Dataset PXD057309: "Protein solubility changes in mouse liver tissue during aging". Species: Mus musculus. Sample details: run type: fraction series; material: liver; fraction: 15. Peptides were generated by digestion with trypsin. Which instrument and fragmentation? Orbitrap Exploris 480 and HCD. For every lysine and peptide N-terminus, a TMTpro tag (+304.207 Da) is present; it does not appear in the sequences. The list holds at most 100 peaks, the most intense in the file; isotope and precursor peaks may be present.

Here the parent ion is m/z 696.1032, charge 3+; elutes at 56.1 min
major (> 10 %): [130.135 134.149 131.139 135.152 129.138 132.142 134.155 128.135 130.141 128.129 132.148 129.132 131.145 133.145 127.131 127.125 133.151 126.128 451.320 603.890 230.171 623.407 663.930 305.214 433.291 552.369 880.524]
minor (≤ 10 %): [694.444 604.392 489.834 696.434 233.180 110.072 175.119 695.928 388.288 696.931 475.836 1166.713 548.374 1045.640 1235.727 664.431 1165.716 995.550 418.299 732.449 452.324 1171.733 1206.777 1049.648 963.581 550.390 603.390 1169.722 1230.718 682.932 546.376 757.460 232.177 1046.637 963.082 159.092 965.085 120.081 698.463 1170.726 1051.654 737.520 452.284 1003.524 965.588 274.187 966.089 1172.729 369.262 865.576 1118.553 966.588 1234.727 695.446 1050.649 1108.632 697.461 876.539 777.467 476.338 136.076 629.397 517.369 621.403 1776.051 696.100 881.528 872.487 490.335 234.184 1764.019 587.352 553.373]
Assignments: 130.135 (reporter ion); 134.149 (reporter ion); 131.139 (reporter ion); 135.152 (reporter ion); 129.138 (reporter ion); 132.142 (reporter ion); 134.155 (reporter ion); 128.135 (reporter ion); 130.141 (reporter ion); 128.129 (reporter ion); 132.148 (reporter ion); 129.132 (reporter ion); 131.145 (reporter ion); 133.145 (reporter ion); 127.131 (reporter ion); 127.125 (reporter ion); 133.151 (reporter ion); 126.128 (reporter ion); 451.320 (y1+); 603.890 (b5++); 623.407 (y3+); 305.214 (whole tag); 433.291 (b2++); 552.369 (y2+); 880.524 (y5+); 694.444 (y4+); 604.392 (b5++ iso1); 489.834 (b3++); 995.550 (y6+); 732.449 (b7++); 452.324 (y1+ iso1); 1206.777 (b5+); 546.376 (b4++); 159.092 (immonium W); 737.520 (b1+); 369.262 (b1++); 865.576 (b2+); 695.446 (y4+ iso1); 1108.632 (y7+); 696.100 (precursor+++); 881.528 (y5+ iso1); 490.335 (b3++ iso1); 553.373 (y2+ iso1)
Rank 1: KQILDWAATK - 99%
Share of listed intensity explained: 86%
Cleavages seen: 9 of 9
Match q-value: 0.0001
Protein: Endoglin (Eng, Q63961)
Residues: 146-155
Protein's organism: Mus musculus
Neutral mass: 2085.288 Da
Residues the ladder does not order: none